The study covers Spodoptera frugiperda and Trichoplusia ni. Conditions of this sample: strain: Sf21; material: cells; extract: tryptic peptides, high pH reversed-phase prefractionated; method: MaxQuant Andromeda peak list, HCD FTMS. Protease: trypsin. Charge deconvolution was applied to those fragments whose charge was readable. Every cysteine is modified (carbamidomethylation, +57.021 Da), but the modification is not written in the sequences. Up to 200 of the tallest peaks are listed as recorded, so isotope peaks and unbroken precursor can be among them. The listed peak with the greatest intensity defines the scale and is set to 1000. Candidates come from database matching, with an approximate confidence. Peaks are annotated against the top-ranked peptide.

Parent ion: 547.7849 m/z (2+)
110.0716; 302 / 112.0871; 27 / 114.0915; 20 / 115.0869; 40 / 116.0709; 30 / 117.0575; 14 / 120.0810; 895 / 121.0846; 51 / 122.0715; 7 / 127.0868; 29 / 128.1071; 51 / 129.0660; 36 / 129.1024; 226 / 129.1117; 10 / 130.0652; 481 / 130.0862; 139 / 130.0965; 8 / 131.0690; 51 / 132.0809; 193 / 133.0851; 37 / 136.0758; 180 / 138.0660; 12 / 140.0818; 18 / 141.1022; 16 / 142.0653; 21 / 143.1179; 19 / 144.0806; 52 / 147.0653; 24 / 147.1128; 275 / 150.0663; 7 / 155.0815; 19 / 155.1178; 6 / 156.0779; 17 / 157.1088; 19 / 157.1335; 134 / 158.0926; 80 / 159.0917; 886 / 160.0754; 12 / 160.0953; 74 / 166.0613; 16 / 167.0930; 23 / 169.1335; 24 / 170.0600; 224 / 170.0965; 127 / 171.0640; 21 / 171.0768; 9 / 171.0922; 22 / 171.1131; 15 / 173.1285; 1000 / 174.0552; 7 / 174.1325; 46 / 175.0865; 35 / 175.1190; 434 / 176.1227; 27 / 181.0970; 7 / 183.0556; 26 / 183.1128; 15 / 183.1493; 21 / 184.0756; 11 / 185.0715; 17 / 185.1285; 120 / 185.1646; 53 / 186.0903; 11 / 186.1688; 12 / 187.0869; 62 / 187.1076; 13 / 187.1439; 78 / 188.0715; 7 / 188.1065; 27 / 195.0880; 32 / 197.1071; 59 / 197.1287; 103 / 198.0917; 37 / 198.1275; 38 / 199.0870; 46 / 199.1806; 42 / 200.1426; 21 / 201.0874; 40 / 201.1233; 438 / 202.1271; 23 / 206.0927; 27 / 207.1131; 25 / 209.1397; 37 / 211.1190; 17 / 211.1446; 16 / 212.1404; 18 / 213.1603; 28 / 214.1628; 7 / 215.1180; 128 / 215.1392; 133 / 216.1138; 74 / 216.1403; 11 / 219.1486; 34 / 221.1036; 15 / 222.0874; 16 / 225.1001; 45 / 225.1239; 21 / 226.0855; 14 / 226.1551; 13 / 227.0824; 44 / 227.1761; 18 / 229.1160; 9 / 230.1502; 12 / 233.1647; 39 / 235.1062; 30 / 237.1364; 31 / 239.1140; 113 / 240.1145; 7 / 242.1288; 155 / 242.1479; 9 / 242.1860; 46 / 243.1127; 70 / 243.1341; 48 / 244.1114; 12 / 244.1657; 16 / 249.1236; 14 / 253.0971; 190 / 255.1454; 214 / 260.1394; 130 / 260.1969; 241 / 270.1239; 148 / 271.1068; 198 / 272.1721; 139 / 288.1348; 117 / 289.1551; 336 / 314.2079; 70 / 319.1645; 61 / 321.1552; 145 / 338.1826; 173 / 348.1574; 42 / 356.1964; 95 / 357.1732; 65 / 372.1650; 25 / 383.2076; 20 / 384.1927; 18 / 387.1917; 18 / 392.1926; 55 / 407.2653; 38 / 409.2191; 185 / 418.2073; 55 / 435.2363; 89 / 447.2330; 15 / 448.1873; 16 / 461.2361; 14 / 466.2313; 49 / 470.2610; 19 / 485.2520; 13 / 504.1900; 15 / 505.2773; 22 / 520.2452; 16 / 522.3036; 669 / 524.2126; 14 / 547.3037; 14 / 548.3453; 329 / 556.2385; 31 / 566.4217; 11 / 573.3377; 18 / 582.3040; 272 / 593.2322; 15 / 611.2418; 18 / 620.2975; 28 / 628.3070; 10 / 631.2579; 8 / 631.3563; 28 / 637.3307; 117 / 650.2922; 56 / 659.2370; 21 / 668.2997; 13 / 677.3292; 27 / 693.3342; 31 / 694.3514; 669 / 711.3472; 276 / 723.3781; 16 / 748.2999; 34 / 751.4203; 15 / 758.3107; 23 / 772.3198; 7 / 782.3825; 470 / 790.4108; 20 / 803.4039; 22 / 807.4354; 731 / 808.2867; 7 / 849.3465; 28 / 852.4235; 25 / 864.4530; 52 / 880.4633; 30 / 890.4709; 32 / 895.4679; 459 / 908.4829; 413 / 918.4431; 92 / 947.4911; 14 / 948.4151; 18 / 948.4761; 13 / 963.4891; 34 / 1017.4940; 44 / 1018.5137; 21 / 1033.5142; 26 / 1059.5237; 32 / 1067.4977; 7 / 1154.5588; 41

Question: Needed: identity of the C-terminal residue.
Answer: Arginine, written R.

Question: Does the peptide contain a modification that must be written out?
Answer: No, none to report.

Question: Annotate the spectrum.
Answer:
mz,ion
175.1190,y1 +R
338.1826,y2 +Y
409.2191,y3 +A
522.3036,y4 +L
637.3307,y5 +D
694.3514,y6 +G
807.4354,y7 +I
908.4829,y8 +T
288.1348,b2 +WT
157.1088,y1-H2O
158.0926,y1-NH3
321.1552,y2-NH3
392.1926,y3-NH3
505.2773,y4-NH3
620.2975,y5-NH3
677.3292,y6-NH3
790.4108,y7-NH3
890.4709,y8-H2O
270.1239,b2-H2O
383.2076,b3-H2O
260.1394,a2
112.0871,imm(R-NH3)
136.0758,imm(Y)
159.0917,imm(W)
160.0953,imm(W) M+1
176.1227,y1 M+1

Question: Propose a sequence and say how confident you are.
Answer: WTIGDLAYR (confidence 99%)